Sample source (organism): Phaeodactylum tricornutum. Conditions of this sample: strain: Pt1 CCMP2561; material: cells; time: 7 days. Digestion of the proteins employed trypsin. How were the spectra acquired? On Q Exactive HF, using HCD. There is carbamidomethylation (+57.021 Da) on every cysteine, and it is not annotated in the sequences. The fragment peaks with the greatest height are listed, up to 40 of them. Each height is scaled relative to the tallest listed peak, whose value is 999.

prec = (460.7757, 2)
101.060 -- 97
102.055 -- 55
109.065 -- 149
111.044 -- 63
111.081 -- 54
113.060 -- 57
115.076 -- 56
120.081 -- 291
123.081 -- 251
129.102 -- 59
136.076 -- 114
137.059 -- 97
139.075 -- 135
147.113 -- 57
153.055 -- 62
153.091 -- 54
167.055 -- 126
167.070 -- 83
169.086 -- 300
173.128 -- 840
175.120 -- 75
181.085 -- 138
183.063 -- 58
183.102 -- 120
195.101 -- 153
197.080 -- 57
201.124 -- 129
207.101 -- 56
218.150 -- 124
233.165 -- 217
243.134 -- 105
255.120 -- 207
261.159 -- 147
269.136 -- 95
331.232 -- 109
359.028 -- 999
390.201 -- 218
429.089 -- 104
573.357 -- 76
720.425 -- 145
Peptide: SLFIEIAK (prob. 0.99)
Precursor mass error: -1.1 ppm
Share of listed intensity explained: 33%
Bonds covered: 5 of 7
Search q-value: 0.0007
Organism: Phaeodactylum tricornutum
Order not shown by the fragments: S1-L2, I4-E5
Assignments:
101.060 -- 97 [?]
102.055 -- 55 [E immonium]
109.065 -- 149 [?]
111.044 -- 63 [?]
111.081 -- 54 [?]
113.060 -- 57 [?]
115.076 -- 56 [?]
120.081 -- 291 [F immonium]
123.081 -- 251 [?]
129.102 -- 59 [y1-18]
136.076 -- 114 [?]
137.059 -- 97 [?]
139.075 -- 135 [?]
147.113 -- 57 [y1]
153.055 -- 62 [?]
153.091 -- 54 [?]
167.055 -- 126 [?]
167.070 -- 83 [?]
169.086 -- 300 [?]
173.128 -- 840 [a2]
175.120 -- 75 [?]
181.085 -- 138 [?]
183.063 -- 58 [?]
183.102 -- 120 [?]
195.101 -- 153 [?]
197.080 -- 57 [?]
201.124 -- 129 [b2]
207.101 -- 56 [?]
218.150 -- 124 [y2]
233.165 -- 217 [?]
243.134 -- 105 [?]
255.120 -- 207 [?]
261.159 -- 147 [?]
269.136 -- 95 [?]
331.232 -- 109 [y3]
359.028 -- 999 [?]
390.201 -- 218 [int. FIE]
429.089 -- 104 [?]
573.357 -- 76 [y5]
720.425 -- 145 [y6]